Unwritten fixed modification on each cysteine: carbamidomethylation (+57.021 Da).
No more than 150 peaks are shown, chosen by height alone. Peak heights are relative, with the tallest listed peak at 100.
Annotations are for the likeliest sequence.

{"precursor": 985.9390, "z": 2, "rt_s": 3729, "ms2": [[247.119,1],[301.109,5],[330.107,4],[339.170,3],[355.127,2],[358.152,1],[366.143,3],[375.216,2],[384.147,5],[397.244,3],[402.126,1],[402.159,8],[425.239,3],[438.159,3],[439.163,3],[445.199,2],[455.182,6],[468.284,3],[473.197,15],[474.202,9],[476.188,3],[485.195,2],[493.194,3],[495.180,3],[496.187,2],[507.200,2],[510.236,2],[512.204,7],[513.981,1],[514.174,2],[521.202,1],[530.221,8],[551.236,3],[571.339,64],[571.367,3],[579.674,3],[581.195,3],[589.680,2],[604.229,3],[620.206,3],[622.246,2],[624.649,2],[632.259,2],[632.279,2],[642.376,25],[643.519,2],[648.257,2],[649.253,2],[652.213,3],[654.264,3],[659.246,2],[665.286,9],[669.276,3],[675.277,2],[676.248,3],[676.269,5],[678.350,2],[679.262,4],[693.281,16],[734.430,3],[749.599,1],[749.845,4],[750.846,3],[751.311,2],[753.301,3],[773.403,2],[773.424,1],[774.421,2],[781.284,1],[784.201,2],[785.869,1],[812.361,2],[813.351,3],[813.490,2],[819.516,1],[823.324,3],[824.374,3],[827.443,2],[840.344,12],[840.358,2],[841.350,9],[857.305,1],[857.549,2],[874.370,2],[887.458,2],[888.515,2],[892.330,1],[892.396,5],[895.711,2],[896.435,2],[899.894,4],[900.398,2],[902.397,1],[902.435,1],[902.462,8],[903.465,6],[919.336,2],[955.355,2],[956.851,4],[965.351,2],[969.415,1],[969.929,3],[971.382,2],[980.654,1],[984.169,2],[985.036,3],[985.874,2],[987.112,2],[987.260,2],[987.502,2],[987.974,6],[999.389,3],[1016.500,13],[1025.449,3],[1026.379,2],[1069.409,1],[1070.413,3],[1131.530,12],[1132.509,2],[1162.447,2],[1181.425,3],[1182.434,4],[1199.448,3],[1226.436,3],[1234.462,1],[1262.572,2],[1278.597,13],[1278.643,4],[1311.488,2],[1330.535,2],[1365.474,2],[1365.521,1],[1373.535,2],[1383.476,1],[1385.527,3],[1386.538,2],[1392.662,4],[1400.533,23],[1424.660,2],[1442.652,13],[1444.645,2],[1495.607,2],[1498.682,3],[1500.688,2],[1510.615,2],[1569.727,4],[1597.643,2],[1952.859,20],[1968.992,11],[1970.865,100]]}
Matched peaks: 375.22 = y3+ +EVK | 571.34 = y5+ +PV | 642.38 = y6+ +A | 773.42 = y7+ +M | 902.46 = y8+ +E | 1016.50 = y9+ +N | 1131.53 = y10+ +D | 1278.60 = y11+ +F | 1498.68 = y13+ +GY | 749.85 = y13++ | 1569.73 = y14+ +A | 899.89 = y16++ +ND | 402.16 = b4+ | 473.20 = b5+ +A | 530.22 = b6+ +G | 693.28 = b7+ +Y | 840.36 = b8+ +F | 1069.41 = b10+ +DN | 1400.53 = b13+ +EMA | 384.15 = b4-H2O+ | 455.18 = b5-H2O+ | 512.20 = b6-H2O+ | 675.28 = b7-H2O+ | 676.25 = b7-NH3+ | 823.32 = b8-NH3+ | 1181.43 = b11-NH3+ | 1311.49 = b12-H2O+ | 445.20 = a5+ | 665.29 = a7+ | 1970.87 = precursor+ | 425.24 = internal-PVEV | 474.20 = b5+ M+1 | 900.40 = y16++ M+1 | 903.47 = y8+ M+1 | 1182.43 = b11-NH3+ M+1
Assignment: TANDAGYFDNEMAPVEVK
How sure: 0.99
PTMs: none | Formula: C85H127N21O31S | Calculated mass: 1969.8728 Da | Intensity explained: 55% | Cleavages seen: 12 of 17 | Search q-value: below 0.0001 | From protein: 3-ketoacyl-CoA thiolase, mitochondrial (ACAA2, Q3T0R7) | Taxon: Bos taurus | Neutral mass: 1969.863 Da

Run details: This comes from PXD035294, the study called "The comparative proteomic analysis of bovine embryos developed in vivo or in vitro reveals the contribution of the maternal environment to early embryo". The sample was sourced from Bos taurus. Recorded for this sample: material: pool of 4 embryos; time: 4-6 cell stage. The proteins were cleaved with trypsin. The measurements were made on timsTOF.